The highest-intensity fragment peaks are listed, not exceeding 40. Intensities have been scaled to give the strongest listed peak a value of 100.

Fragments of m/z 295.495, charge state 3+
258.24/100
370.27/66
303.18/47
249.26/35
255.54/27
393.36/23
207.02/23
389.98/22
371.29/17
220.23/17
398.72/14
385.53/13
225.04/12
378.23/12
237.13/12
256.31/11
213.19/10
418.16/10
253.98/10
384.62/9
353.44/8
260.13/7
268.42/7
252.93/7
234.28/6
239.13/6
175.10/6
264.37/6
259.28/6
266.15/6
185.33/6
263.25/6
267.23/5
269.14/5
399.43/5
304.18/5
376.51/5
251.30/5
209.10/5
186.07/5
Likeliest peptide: VRNPDQR (99%)
Molecular formula: C35H61N15O12; Matched intensity: 44%; Source protein: Cartilage oligomeric matrix protein (COMP, P49747); Position in protein: 331-337; Observed mass: 883.463 Da
Peak annotations: 175.10 = y1 +R, 303.18 = y2 +Q, 418.16 = y3 +D, 258.24 = y4++ +P, 393.36 = y6++ +RN, 370.27 = b3 +VRN, 371.29 = b3 13C

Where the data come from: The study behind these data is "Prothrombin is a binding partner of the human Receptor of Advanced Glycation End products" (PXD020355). Taxon: Homo sapiens. The study searched for new binding partners of the receptor for advanced glycation end products (RAGE) in human plasma. It used pull-down assays with the RAGE ectodomain, separated the bound proteins by SDS-PAGE, and identified excised gel bands by LC-MS/MS. Each run is one gel spot or band from a pull-down experiment. Sample conditions: material: plasma; extract: pull-down eluate, SDS-PAGE gel band, trypsin and chymotrypsin in-gel digest; fraction: gel spot 36. The digest was prepared with trypsin. Mass spectrometer LTQ Orbitrap, fragmentation CID. Fragment m/z values are accurate only to about 0.5.